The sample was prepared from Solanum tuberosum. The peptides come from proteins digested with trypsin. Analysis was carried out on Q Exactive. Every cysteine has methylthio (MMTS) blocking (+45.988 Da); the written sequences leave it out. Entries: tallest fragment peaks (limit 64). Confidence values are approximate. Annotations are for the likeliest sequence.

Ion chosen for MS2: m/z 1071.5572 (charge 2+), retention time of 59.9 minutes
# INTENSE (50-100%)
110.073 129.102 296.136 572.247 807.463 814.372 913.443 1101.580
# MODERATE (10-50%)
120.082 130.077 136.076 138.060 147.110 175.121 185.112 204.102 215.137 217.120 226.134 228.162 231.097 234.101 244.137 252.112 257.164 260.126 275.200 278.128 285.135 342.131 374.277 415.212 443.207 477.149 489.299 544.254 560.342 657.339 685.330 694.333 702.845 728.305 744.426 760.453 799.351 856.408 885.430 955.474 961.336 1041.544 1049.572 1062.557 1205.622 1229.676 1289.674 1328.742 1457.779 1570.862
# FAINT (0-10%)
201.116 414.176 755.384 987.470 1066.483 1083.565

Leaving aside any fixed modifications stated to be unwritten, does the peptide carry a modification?
No, none to report.

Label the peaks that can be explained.
110.073 = immonium H, 120.082 = immonium F, 129.102 = y1-H2O, 278.128 = b3-H2O, 285.135 = int(HF), 296.136 = b3, 342.131 = int(PED), 374.277 = y3, 414.176 = int(HFE), 415.212 = a4, 443.207 = b4, 489.299 = y4, 544.254 = a5, 560.342 = y5, 572.247 = b5, 657.339 = a6, 685.330 = b6, 760.453 = y7, 814.372 = b7, 913.443 = b8, 1041.544 = b9, 1062.557 = precursor-H2O++, 1083.565 = y10-H2O, 1101.580 = y10, 1229.676 = y11, 1328.742 = y12, 1457.779 = y13, 1570.862 = y14

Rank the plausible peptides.
GTHFEIEVKPEDTVADVKK, confident, 99%

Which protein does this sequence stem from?
Ubiquitin receptor RAD23 (KY290_013836, A0ABQ7VMX0), residues 10 to 28 (other genes whose proteins hold it: 3).

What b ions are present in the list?
b3, b4, b5, b6, b7, b8 and b9.

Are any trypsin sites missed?
1 left uncut: after K18.